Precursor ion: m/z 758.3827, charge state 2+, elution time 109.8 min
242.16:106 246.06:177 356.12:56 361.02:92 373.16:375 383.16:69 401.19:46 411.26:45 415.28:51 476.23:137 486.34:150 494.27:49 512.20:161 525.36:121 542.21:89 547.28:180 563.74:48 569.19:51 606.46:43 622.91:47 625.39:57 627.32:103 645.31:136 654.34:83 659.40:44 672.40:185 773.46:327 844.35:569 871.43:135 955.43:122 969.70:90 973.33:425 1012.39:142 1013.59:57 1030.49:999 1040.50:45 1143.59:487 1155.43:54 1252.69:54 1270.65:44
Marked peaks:
y2 +AR 246.06
y3 +D 361.02
y4 +D 476.23
y5 +A 547.28
y8 +TPV 844.35
y9 +E 973.33
y10 +G 1030.49
y11 +L 1143.59
b3 +MLQ 373.16
b4 +L 486.34
b6 +GE 672.40
b7 +T 773.46
b9 +PV 969.70
b10 +A 1040.50
b11 +D 1155.43
b12 +D 1270.65
y9-H2O 955.43
y10-H2O 1012.39
y12-H2O 2+ 627.32
b3-NH3 356.12
b5-H2O 525.36
b6-H2O 654.34
b12-H2O 1252.69
Leading candidate: MLQLGETPVADDAR, 0.99
Modified residues: none
Chemical formula: C63H106N18O23S
Theoretical neutral mass: 1514.7399 Da
Error: +7.2 ppm
Explained intensity: 80%
Backbone bonds with an ion: 9 of 13
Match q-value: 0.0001

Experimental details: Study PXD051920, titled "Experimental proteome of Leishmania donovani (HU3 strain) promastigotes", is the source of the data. The biological material was derived from Leishmania donovani. The proteins were cleaved with trypsin. The measurements were made on LTQ Orbitrap Velos. Low-resolution MS/MS; allow 0.5 m/z on fragment masses.